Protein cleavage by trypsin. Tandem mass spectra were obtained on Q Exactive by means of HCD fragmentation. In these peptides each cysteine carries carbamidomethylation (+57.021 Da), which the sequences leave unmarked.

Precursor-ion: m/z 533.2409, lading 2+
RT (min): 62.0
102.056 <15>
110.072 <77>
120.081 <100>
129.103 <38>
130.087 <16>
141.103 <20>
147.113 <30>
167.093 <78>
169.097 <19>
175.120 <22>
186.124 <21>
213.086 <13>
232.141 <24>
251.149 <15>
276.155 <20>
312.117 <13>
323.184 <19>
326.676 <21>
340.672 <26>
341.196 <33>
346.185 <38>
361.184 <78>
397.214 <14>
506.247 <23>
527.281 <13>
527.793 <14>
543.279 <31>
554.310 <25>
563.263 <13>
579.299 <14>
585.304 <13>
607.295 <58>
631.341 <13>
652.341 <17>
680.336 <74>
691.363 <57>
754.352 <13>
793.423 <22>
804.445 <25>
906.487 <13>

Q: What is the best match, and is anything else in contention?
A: [-17.0265]-QEAFTTEEK (prob. 99%)

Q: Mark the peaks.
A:
147.113  y1
276.155  y2
506.247  y4
607.295  y5
754.352  y6
312.117  b3
129.103  y1-H2O
130.087  y1-NH3
213.086  a2
102.056  Imm-E
120.081  Imm-F

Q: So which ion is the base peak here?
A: m/z 120.081 is labelled Imm-F, which refers to the immonium ion of phenylalanine.

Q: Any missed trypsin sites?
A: No missed sites.

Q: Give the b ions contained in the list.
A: b3.